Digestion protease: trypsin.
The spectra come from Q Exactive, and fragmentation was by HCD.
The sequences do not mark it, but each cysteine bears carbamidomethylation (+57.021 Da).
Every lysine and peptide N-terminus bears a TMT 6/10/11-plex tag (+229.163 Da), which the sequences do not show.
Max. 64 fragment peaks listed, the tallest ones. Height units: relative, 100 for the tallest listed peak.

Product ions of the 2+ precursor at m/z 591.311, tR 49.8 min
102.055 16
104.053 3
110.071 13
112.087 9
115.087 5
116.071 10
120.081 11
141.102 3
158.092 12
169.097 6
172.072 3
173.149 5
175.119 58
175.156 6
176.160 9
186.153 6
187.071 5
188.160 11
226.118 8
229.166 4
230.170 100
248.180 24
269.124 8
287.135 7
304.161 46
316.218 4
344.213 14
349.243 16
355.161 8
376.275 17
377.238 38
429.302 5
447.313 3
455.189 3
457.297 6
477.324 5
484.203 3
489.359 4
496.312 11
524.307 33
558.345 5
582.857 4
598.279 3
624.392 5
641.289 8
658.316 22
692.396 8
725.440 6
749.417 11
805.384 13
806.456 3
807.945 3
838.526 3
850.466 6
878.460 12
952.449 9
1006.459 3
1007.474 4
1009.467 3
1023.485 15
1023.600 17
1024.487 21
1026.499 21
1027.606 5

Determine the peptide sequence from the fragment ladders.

The precursor m/z of 591.311 at charge 2+ translates to a neutral mass of 1180.607 Da.

y ladder (C-terminus first), start = water + proton (19.018):
y1 175.119: +156.101 = R
y2 304.161: +129.042 = E
y(n) 658.316: +354.155 = an open gap
y(n) 805.384: +147.068 = F
What remains between the final y ion and the whole peptide (MH+)? 376.23 = F with the terminal +229.16

We read the b series from the N-terminus, starting from a proton (1.007):
b1 377.238: +376.231 = F with the terminal +229.16
b2 524.307: +147.069 = F
b4 692.396: +168.089 = a gap, perhaps A + P
b5 749.417: +57.021 = G
b6 878.460: +129.043 = E
Beyond the last b ion, up to the whole peptide (MH+, less water): 285.14 = a gap, perhaps E + R, or V + W

What the steps support is FF[168.089 Da]GEER; they leave the rest open.

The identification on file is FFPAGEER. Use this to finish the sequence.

168.089 Da is PA, whose residues add up to 168.090.
Calculated mass 1180.608 Da; observed 1180.607 Da.

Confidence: 99%
Annotation: 102.055 [immonium E], 112.087 [immonium R-NH3], 120.081 [immonium F], 158.092 [y1-NH3], 175.119 [y1], 226.118 [internal PAG], 230.170 [tag ion], 287.135 [y2-NH3], 304.161 [y2], 349.243 [a1], 355.161 [internal PAGE], 377.238 [b1], 484.203 [internal PAGEE], 496.312 [a2], 524.307 [b2], 641.289 [y6-NH3], 658.316 [y6], 692.396 [b4], 749.417 [b5], 805.384 [y7], 850.466 [a6], 878.460 [b6]